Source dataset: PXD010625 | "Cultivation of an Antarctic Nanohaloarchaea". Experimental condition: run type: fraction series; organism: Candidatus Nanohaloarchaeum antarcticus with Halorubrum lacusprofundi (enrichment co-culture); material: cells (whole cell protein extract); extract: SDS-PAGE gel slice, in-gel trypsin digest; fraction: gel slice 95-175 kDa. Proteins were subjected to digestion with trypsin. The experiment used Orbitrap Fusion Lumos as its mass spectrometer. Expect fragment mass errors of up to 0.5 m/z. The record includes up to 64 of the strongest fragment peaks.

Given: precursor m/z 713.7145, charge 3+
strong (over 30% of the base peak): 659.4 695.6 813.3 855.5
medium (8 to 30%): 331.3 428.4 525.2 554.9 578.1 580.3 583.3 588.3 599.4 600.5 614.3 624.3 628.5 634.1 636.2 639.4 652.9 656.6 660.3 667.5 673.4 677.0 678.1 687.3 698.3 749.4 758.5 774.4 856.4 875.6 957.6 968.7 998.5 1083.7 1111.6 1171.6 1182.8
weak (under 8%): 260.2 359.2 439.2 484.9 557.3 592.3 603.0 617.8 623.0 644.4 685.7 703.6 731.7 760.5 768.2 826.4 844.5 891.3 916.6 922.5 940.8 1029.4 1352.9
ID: AMGVPTVMGLVDIPVAQLDGR
How sure: firm
Mods: none | Calculated monoisotopic mass: 2138.1228 Da | Precursor mass error: -0.5 ppm | Share of listed intensity explained: 47% | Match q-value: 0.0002 | Neutral mass: 2138.122 Da | Residues whose order the peaks leave open: A1-G3, P5-T6, V7-M8, Q17-R21
Ions assigned: b3+ at 260.2; b4+ at 359.2; y8++ at 428.4; y9++ at 484.9; b6+ at 557.3; y5+ at 588.3; b13-H2O++ at 634.1; y12-H2O++ or b7-NH3+ at 639.4; y6+ at 659.4; y6+ isotope at 660.3; y13++ at 677.0; y7+ at 758.5; b9-H2O+ at 826.4; b9+ at 844.5; y8+ at 855.5; y8+ isotope at 856.4; y17++ at 891.3; y18++ at 940.8; b10+ at 957.6; y9+ at 968.7; y10+ at 1083.7; b12+ at 1171.6; y11+ at 1182.8; y13+ at 1352.9